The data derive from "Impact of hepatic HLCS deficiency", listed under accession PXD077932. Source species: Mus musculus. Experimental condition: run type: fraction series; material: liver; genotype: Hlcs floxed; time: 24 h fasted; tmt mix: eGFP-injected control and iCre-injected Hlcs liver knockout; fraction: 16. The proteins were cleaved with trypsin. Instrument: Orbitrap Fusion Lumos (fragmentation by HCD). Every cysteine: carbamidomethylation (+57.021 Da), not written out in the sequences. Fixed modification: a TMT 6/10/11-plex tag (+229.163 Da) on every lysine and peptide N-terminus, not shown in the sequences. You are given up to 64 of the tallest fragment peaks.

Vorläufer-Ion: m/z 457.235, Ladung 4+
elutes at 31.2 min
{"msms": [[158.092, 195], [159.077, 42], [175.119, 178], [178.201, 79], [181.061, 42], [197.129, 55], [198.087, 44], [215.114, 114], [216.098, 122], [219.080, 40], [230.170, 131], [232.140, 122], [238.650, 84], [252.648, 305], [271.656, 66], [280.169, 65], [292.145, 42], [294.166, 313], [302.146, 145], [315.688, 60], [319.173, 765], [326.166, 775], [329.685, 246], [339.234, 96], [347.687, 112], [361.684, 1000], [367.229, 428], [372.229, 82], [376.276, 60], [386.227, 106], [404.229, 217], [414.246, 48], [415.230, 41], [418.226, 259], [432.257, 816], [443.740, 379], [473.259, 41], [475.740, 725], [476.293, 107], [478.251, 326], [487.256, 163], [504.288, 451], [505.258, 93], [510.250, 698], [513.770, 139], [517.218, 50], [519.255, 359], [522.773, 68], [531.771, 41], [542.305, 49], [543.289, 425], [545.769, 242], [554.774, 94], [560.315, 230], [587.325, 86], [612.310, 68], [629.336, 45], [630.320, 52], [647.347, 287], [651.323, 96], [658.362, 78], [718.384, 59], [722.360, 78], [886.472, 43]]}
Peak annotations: 175.119 -> y1, 232.140 -> y2, 319.173 -> y3, 432.257 -> y4, 560.315 -> y5, 647.347 -> y6, 718.384 -> y7, 367.229 -> b1, 504.288 -> b2, 252.648 -> b2 2+, 651.323 -> b3, 326.166 -> b3 2+, 722.360 -> b4, 361.684 -> b4 2+, 418.226 -> b5 2+, 475.740 -> b6 2+, 519.255 -> b7 2+, 554.774 -> b8 2+, 158.092 -> y1-NH3, 215.114 -> y2-NH3, 302.146 -> y3-NH3, 414.246 -> y4-H2O, 415.230 -> y4-NH3, 542.305 -> y5-H2O, 543.289 -> y5-NH3, 271.656 -> y5-H2O 2+, 629.336 -> y6-H2O, 630.320 -> y6-NH3, 587.325 -> b3-CH4SO, 658.362 -> b4-CH4SO, 886.472 -> b6-CH4SO, 510.250 -> b7-H2O 2+, 545.769 -> b8-H2O 2+, 339.234 -> a1, 476.293 -> a2, 159.077 -> internal SA, 198.087 -> internal SQ-H2O, 216.098 -> internal SQ, 219.080 -> internal M[Oxidation]A, 230.170 -> tag ion
First choice: HHM[Oxidation]ALDSAASQLSGR - confident
PTMs: oxidation on M3
Bond coverage: 14 of 14
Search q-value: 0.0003
Source protein: Receptor expression-enhancing protein 6 (Reep6, Q9JM62)
Location: 147-161
Precursor neutral mass: 1824.911 Da
Order taken from the database: none